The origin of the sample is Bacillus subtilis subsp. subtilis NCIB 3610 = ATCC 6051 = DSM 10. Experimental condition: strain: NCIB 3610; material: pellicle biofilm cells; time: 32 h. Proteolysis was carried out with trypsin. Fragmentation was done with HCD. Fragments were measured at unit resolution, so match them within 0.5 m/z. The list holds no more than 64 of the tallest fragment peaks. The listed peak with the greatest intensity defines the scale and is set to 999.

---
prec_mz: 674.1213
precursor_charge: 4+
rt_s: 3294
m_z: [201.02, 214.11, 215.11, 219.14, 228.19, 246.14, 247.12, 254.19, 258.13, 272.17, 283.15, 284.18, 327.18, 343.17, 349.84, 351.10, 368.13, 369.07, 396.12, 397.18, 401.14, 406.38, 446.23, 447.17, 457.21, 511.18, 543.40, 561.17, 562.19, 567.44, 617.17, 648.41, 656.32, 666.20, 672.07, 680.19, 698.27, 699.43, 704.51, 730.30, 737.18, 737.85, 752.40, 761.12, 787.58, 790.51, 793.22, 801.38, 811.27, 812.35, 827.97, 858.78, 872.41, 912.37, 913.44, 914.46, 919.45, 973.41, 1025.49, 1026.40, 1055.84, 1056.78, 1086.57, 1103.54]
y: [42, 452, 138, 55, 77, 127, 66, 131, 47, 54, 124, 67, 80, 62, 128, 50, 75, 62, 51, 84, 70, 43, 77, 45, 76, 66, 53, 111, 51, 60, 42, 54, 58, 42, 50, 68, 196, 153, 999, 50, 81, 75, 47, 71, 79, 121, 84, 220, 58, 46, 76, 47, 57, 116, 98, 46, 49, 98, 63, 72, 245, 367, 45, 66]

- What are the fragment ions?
  214.11 (b2), 246.14 (y2), 327.18 (b3), 349.84 (y6++), 397.18 (b4-NH3), 446.23 (y4), 561.17 (y5), 562.19 (y5 isotope), 698.27 (y6), 704.51 (y19+++), 737.18 (y20+++), 752.40 (b8), 912.37 (y8), 1025.49 (y9), 1055.84 (y19++)

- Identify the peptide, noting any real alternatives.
    VNLSAVPANIDKISFVITIHDAEAR [99%]

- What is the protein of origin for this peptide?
  General stress protein 16U (yceD, P80875), residues 94 to 118.

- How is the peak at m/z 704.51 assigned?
  m/z 704.51 is y19+++: the last 19 residues (PANIDKISFVITIHDAEAR), charge 3+.

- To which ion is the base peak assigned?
  The peak at m/z 704.51 belongs to y19+++, i.e. the last 19 residues (PANIDKISFVITIHDAEAR), charge 3+.